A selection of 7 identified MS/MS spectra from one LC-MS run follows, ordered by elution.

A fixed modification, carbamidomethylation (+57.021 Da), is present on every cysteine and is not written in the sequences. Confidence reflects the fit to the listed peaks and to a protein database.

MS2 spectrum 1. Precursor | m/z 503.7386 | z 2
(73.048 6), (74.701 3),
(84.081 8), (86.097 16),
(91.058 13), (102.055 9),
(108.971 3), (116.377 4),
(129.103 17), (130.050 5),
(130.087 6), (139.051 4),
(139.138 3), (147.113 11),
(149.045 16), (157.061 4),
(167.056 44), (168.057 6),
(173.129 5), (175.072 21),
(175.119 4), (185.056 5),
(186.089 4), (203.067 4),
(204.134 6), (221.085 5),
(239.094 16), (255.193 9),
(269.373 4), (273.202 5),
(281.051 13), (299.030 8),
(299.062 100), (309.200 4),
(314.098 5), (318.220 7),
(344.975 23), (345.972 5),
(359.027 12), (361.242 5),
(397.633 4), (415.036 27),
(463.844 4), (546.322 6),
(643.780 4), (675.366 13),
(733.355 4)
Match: DSEEANTIK
Confidence: 99%
Formula: C40H67N11O19
Identified fragments:
(73.048 6) "unknown", (74.701 3) "unknown",
(84.081 8) "immonium K-NH3", (86.097 16) "immonium L/I",
(91.058 13) "unknown", (102.055 9) "immonium E",
(108.971 3) "unknown", (116.377 4) "unknown",
(129.103 17) "y1-H2O", (130.050 5) "unknown",
(130.087 6) "y1-NH3", (139.051 4) "unknown",
(139.138 3) "unknown", (147.113 11) "y1",
(149.045 16) "unknown", (157.061 4) "unknown",
(167.056 44) "unknown", (168.057 6) "unknown",
(173.129 5) "unknown", (175.072 21) "a2",
(175.119 4) "unknown", (185.056 5) "b2-H2O",
(186.089 4) "unknown", (203.067 4) "b2",
(204.134 6) "unknown", (221.085 5) "unknown",
(239.094 16) "unknown", (255.193 9) "unknown",
(269.373 4) "unknown", (273.202 5) "unknown",
(281.051 13) "unknown", (299.030 8) "unknown",
(299.062 100) "unknown", (309.200 4) "unknown",
(314.098 5) "b3-H2O", (318.220 7) "unknown",
(344.975 23) "unknown", (345.972 5) "unknown",
(359.027 12) "unknown", (361.242 5) "y3",
(397.633 4) "unknown", (415.036 27) "unknown",
(463.844 4) "unknown", (546.322 6) "y5",
(643.780 4) "unknown", (675.366 13) "y6",
(733.355 4) "unknown"

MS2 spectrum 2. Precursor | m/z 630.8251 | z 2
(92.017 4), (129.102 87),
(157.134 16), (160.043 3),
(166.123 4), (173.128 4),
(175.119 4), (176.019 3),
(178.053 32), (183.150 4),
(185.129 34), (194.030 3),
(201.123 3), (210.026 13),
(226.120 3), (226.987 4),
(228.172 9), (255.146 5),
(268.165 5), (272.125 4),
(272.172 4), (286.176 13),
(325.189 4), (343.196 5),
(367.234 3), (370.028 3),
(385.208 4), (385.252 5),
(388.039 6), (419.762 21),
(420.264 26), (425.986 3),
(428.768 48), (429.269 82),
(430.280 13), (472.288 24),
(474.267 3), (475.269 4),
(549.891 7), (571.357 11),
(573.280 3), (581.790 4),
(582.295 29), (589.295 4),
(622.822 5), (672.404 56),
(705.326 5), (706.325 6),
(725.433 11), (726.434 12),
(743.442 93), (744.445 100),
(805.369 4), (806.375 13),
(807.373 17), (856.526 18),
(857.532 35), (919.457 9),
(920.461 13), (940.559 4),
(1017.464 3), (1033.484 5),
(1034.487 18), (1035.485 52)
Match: VKDLTDDELGR
Confidence: 90%
Formula: C52H89N15O21; Taxon: Staphylococcus aureus
Identified fragments:
(92.017 4) "unknown", (129.102 87) "unknown",
(157.134 16) "unknown", (160.043 3) "unknown",
(166.123 4) "unknown", (173.128 4) "unknown",
(175.119 4) "y1", (176.019 3) "unknown",
(178.053 32) "unknown", (183.150 4) "unknown",
(185.129 34) "unknown", (194.030 3) "unknown",
(201.123 3) "unknown", (210.026 13) "unknown",
(226.120 3) "unknown", (226.987 4) "unknown",
(228.172 9) "b2", (255.146 5) "unknown",
(268.165 5) "unknown", (272.125 4) "unknown",
(272.172 4) "unknown", (286.176 13) "unknown",
(325.189 4) "b3-H2O", (343.196 5) "b3",
(367.234 3) "unknown", (370.028 3) "unknown",
(385.208 4) "unknown", (385.252 5) "unknown",
(388.039 6) "unknown", (419.762 21) "unknown",
(420.264 26) "unknown", (425.986 3) "unknown",
(428.768 48) "unknown", (429.269 82) "unknown",
(430.280 13) "unknown", (472.288 24) "unknown",
(474.267 3) "y4", (475.269 4) "unknown",
(549.891 7) "unknown", (571.357 11) "unknown",
(573.280 3) "unknown", (581.790 4) "unknown",
(582.295 29) "unknown", (589.295 4) "y5",
(622.822 5) "unknown", (672.404 56) "unknown",
(705.326 5) "unknown", (706.325 6) "unknown",
(725.433 11) "unknown", (726.434 12) "unknown",
(743.442 93) "unknown", (744.445 100) "unknown",
(805.369 4) "y7", (806.375 13) "unknown",
(807.373 17) "unknown", (856.526 18) "unknown",
(857.532 35) "unknown", (919.457 9) "unknown",
(920.461 13) "unknown", (940.559 4) "unknown",
(1017.464 3) "unknown", (1033.484 5) "y9",
(1034.487 18) "unknown", (1035.485 52) "unknown"

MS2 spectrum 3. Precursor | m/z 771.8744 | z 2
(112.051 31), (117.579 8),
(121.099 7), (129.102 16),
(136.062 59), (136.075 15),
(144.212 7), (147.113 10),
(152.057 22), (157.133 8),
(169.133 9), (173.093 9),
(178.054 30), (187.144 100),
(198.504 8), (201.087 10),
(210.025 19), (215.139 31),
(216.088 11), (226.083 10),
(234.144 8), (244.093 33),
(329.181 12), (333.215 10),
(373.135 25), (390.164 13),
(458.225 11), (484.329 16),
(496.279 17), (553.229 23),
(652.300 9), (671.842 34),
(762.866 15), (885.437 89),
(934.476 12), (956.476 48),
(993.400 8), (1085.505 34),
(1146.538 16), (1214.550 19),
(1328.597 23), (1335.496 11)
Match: TLNEEAPYEYVSK
Confidence: 90%
Formula: C69H103N15O25; Taxon: Staphylococcus aureus
Identified fragments:
(112.051 31) "unknown", (117.579 8) "unknown",
(121.099 7) "unknown", (129.102 16) "y1-H2O",
(136.062 59) "unknown", (136.075 15) "immonium Y",
(144.212 7) "unknown", (147.113 10) "y1",
(152.057 22) "unknown", (157.133 8) "unknown",
(169.133 9) "unknown", (173.093 9) "int. EA-CO",
(178.054 30) "unknown", (187.144 100) "a2",
(198.504 8) "unknown", (201.087 10) "int. EA",
(210.025 19) "unknown", (215.139 31) "b2",
(216.088 11) "unknown", (226.083 10) "int. NE-H2O",
(234.144 8) "y2", (244.093 33) "int. NE",
(329.181 12) "b3", (333.215 10) "y3",
(373.135 25) "int. NEE", (390.164 13) "int. PYE",
(458.225 11) "b4", (484.329 16) "unknown",
(496.279 17) "y4", (553.229 23) "int. PYEY",
(652.300 9) "int. PYEYV", (671.842 34) "unknown",
(762.866 15) "parent-H2O++", (885.437 89) "y7",
(934.476 12) "unknown", (956.476 48) "y8",
(993.400 8) "unknown", (1085.505 34) "y9",
(1146.538 16) "unknown", (1214.550 19) "y10",
(1328.597 23) "y11", (1335.496 11) "unknown"

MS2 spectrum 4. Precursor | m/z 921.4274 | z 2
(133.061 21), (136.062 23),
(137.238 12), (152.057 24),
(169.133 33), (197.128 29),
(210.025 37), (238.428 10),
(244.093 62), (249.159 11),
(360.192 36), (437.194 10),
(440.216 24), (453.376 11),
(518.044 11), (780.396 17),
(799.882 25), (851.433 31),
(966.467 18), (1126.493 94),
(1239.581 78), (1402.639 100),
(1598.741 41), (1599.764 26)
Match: DQPVYLCDANGIASYR
Confidence: 90%
Formula: C79H120N22O27S
Identified fragments:
(133.061 21) "unknown", (136.062 23) "unknown",
(137.238 12) "unknown", (152.057 24) "unknown",
(169.133 33) "int. PV-CO", (197.128 29) "int. PV",
(210.025 37) "unknown", (238.428 10) "unknown",
(244.093 62) "b2", (249.159 11) "unknown",
(360.192 36) "int. PVY", (437.194 10) "unknown",
(440.216 24) "b4", (453.376 11) "unknown",
(518.044 11) "unknown", (780.396 17) "y7",
(799.882 25) "y14++", (851.433 31) "y8",
(966.467 18) "y9", (1126.493 94) "y10",
(1239.581 78) "y11", (1402.639 100) "y12",
(1598.741 41) "y14", (1599.764 26) "unknown"

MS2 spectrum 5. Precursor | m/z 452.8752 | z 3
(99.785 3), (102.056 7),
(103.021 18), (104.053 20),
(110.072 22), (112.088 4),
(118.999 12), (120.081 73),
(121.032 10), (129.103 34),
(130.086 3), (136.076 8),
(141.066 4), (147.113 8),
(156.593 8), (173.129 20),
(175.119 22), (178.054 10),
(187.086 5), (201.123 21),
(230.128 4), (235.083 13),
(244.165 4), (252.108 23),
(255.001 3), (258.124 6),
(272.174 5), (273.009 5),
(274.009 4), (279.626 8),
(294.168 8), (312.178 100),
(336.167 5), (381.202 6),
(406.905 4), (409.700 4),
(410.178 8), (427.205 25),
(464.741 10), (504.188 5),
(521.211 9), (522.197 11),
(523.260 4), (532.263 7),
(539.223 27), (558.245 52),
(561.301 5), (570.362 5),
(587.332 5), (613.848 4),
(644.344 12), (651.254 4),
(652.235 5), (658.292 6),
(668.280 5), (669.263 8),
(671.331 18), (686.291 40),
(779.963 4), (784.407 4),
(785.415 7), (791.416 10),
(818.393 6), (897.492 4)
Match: NHGTEFLMDHR
Confidence: 99%
Formula: C57H85N19O18S; Taxon: Staphylococcus aureus
Identified fragments:
(99.785 3) "unknown", (102.056 7) "immonium E",
(103.021 18) "unknown", (104.053 20) "immonium M",
(110.072 22) "immonium H", (112.088 4) "immonium R-NH3",
(118.999 12) "unknown", (120.081 73) "immonium F",
(121.032 10) "unknown", (129.103 34) "unknown",
(130.086 3) "unknown", (136.076 8) "unknown",
(141.066 4) "unknown", (147.113 8) "unknown",
(156.593 8) "y2++", (173.129 20) "unknown",
(175.119 22) "y1", (178.054 10) "unknown",
(187.086 5) "unknown", (201.123 21) "unknown",
(230.128 4) "unknown", (235.083 13) "b2-NH3",
(244.165 4) "unknown", (252.108 23) "b2",
(255.001 3) "unknown", (258.124 6) "unknown",
(272.174 5) "unknown", (273.009 5) "unknown",
(274.009 4) "unknown", (279.626 8) "y4++",
(294.168 8) "y2-H2O", (312.178 100) "y2",
(336.167 5) "y5++", (381.202 6) "unknown",
(406.905 4) "unknown", (409.700 4) "y6++",
(410.178 8) "b4", (427.205 25) "y3",
(464.741 10) "unknown", (504.188 5) "unknown",
(521.211 9) "b5-H2O", (522.197 11) "b5-NH3",
(523.260 4) "unknown", (532.263 7) "unknown",
(539.223 27) "b5", (558.245 52) "y4",
(561.301 5) "unknown", (570.362 5) "unknown",
(587.332 5) "unknown", (613.848 4) "unknown",
(644.344 12) "unknown", (651.254 4) "unknown",
(652.235 5) "unknown", (658.292 6) "a6",
(668.280 5) "b6-H2O", (669.263 8) "b6-NH3",
(671.331 18) "y5", (686.291 40) "b6",
(779.963 4) "unknown", (784.407 4) "unknown",
(785.415 7) "unknown", (791.416 10) "unknown",
(818.393 6) "y6", (897.492 4) "unknown"

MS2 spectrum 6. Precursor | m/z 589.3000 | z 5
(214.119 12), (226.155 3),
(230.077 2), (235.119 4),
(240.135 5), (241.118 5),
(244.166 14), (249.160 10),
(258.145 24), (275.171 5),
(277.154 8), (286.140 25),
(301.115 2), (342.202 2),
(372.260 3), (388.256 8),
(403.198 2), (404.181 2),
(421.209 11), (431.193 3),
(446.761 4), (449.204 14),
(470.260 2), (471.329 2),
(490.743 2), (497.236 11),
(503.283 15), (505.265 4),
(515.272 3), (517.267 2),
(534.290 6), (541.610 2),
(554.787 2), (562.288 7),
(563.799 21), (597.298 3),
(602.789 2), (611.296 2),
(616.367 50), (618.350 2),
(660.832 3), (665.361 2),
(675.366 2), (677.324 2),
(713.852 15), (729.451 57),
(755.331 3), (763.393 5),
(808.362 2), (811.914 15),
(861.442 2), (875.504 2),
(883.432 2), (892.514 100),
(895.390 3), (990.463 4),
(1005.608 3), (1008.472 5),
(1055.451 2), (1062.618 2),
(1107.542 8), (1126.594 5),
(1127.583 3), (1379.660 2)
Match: NVGGDNVDIHSIVPVGQDPHEYEVKPK
Confidence: 90%
Formula: C129H200N36O43
Identified fragments:
(214.119 12) "b2", (226.155 3) "y2-H2O",
(230.077 2) "unknown", (235.119 4) "unknown",
(240.135 5) "unknown", (241.118 5) "unknown",
(244.166 14) "y2", (249.160 10) "unknown",
(258.145 24) "unknown", (275.171 5) "unknown",
(277.154 8) "unknown", (286.140 25) "unknown",
(301.115 2) "unknown", (342.202 2) "unknown",
(372.260 3) "y3", (388.256 8) "unknown",
(403.198 2) "unknown", (404.181 2) "unknown",
(421.209 11) "unknown", (431.193 3) "unknown",
(446.761 4) "unknown", (449.204 14) "unknown",
(470.260 2) "unknown", (471.329 2) "y4",
(490.743 2) "unknown", (497.236 11) "unknown",
(503.283 15) "unknown", (505.265 4) "unknown",
(515.272 3) "y8++", (517.267 2) "unknown",
(534.290 6) "unknown", (541.610 2) "y14+++",
(554.787 2) "y9-H2O++", (562.288 7) "unknown",
(563.799 21) "y9++", (597.298 3) "unknown",
(602.789 2) "b12-NH3++", (611.296 2) "b12++",
(616.367 50) "unknown", (618.350 2) "unknown",
(660.832 3) "b13++", (665.361 2) "unknown",
(675.366 2) "unknown", (677.324 2) "unknown",
(713.852 15) "y12++", (729.451 57) "unknown",
(755.331 3) "unknown", (763.393 5) "y13++",
(808.362 2) "unknown", (811.914 15) "y14++",
(861.442 2) "y15++", (875.504 2) "unknown",
(883.432 2) "unknown", (892.514 100) "unknown",
(895.390 3) "unknown", (990.463 4) "unknown",
(1005.608 3) "unknown", (1008.472 5) "unknown",
(1055.451 2) "unknown", (1062.618 2) "unknown",
(1107.542 8) "unknown", (1126.594 5) "y9",
(1127.583 3) "unknown", (1379.660 2) "unknown"

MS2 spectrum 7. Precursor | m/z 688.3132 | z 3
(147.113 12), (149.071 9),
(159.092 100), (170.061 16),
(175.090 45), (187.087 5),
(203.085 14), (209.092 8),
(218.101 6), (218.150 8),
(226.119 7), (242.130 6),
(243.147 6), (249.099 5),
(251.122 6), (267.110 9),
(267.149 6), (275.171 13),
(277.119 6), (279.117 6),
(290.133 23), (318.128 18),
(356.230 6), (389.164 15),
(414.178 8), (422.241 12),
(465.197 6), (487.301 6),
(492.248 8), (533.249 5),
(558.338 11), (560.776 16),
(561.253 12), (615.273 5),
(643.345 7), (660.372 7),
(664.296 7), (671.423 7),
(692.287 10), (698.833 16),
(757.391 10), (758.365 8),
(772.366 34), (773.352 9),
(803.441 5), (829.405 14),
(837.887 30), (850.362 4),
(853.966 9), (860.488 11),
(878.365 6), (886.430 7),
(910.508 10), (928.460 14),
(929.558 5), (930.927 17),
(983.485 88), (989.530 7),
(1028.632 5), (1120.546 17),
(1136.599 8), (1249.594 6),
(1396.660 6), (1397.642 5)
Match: AMWMFFEHPETSFFGAK
Confidence: 99%
Formula: C99H131N21O24S2
Identified fragments:
(147.113 12) "y1", (149.071 9) "unknown",
(159.092 100) "immonium W", (170.061 16) "unknown",
(175.090 45) "a2", (187.087 5) "unknown",
(203.085 14) "b2", (209.092 8) "unknown",
(218.101 6) "unknown", (218.150 8) "y2",
(226.119 7) "unknown", (242.130 6) "unknown",
(243.147 6) "unknown", (249.099 5) "int. EH-H2O",
(251.122 6) "int. MF-CO", (267.110 9) "int. EH",
(267.149 6) "unknown", (275.171 13) "y3",
(277.119 6) "int. FE", (279.117 6) "int. MF",
(290.133 23) "int. MW-CO", (318.128 18) "int. MW",
(356.230 6) "unknown", (389.164 15) "b3",
(414.178 8) "int. FEH", (422.241 12) "y4",
(465.197 6) "int. WMF", (487.301 6) "unknown",
(492.248 8) "y9++", (533.249 5) "unknown",
(558.338 11) "unknown", (560.776 16) "y10++",
(561.253 12) "unknown", (615.273 5) "unknown",
(643.345 7) "unknown", (660.372 7) "unknown",
(664.296 7) "unknown", (671.423 7) "unknown",
(692.287 10) "unknown", (698.833 16) "y12++",
(757.391 10) "y7", (758.365 8) "unknown",
(772.366 34) "y13++", (773.352 9) "unknown",
(803.441 5) "unknown", (829.405 14) "unknown",
(837.887 30) "y14++", (850.362 4) "unknown",
(853.966 9) "unknown", (860.488 11) "unknown",
(878.365 6) "unknown", (886.430 7) "y8",
(910.508 10) "unknown", (928.460 14) "unknown",
(929.558 5) "unknown", (930.927 17) "y15++",
(983.485 88) "y9", (989.530 7) "unknown",
(1028.632 5) "unknown", (1120.546 17) "y10",
(1136.599 8) "unknown", (1249.594 6) "y11",
(1396.660 6) "y12", (1397.642 5) "unknown"

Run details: The sample was taken from Staphylococcus aureus. Cytoplasmic protein extracts from cells grown 6 h, trypsin digestion, label-free spectral count nanoLC-MS/MS (TripleTOF 5600 or Q Exactive), in triplicate. Conditions of this sample: material: cytoplasmic proteins; method: label-free nanoLC-MS/MS. Protease for the digest: trypsin.